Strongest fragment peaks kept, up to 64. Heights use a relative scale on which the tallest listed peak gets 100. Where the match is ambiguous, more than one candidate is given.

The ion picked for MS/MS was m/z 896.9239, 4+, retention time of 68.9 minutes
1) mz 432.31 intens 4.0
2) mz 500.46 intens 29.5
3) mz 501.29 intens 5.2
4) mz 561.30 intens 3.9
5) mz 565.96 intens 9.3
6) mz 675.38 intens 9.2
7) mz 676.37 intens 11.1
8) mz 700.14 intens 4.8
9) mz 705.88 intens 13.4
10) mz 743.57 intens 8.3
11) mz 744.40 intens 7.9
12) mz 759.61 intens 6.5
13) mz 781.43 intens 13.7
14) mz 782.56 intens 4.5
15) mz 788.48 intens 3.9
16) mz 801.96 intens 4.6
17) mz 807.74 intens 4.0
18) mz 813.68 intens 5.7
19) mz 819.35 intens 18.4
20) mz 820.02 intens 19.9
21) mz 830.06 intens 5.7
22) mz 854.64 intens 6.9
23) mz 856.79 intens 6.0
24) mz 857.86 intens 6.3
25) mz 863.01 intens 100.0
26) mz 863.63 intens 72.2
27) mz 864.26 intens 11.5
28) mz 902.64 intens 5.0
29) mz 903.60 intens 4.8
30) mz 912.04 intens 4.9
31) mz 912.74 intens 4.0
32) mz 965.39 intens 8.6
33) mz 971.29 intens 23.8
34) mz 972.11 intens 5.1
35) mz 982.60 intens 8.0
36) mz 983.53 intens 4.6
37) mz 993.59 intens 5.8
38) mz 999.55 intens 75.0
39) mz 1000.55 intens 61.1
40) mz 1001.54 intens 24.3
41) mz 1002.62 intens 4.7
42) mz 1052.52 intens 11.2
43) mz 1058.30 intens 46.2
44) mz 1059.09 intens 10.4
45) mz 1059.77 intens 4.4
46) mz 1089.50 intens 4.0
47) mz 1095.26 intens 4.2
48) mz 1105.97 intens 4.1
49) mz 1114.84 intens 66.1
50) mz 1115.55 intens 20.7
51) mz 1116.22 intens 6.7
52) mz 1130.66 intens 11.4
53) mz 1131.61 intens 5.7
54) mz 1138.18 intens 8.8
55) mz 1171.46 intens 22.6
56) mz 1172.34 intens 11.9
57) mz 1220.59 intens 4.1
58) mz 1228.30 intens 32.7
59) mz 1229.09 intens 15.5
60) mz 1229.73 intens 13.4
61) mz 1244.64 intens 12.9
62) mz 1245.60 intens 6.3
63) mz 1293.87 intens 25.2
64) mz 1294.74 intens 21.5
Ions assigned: 432.31 y3 +EQR, 561.30 y4 +E, 675.38 y5 +N, 788.48 y6 +L, 902.64 y7 +N, 999.55 y8 +P, 500.46 y8^2+, 1130.66 y9 +M, 565.96 y9^2+, 1244.64 y10 +N, 759.61 b13^2+, 912.04 b16^2+ +SAF, 993.59 b17^2+ +Y, 1058.30 b18^2+ +E, 705.88 b18^3+, 1114.84 b19^2+ +I, 743.57 b19^3+, 1171.46 b20^2+ +L, 781.43 b20^3+, 1228.30 b21^2+ +N, 819.35 b21^3+, 1293.87 b22^2+ +M, 863.01 b22^3+, 1131.61 y9 13C, 1245.60 y10 13C
Ranked matches:
* ADAQQNKFN[Deamidated]KDQQSAFYEILNMPNLNEEQR (25%)
* ADAQQN[Deamidated]KFNKDQQSAFYEILNMPNLNEEQR (20%)
* ADAQQNKFNKDQ[Deamidated]QSAFYEILNMPNLNEEQR (15%)
* ADAQQNKFNKDQQ[Deamidated]SAFYEILNMPNLNEEQR (15%)
Localization is not certain.

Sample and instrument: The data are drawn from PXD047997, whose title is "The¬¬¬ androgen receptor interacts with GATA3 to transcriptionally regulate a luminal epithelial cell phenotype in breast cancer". In terms of species, the sample is from Homo sapiens. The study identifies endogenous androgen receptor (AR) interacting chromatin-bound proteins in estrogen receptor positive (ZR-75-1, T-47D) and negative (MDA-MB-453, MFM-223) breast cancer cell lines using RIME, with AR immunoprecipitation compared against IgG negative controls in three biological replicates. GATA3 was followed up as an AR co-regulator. Experimental condition: material: breast cancer cell line chromatin; extract: chromatin immunoprecipitation (RIME). Proteins were digested with trypsin. Instrument and fragmentation method: LTQ Orbitrap Velos, CID. Fragment tolerance: 0.5 m/z.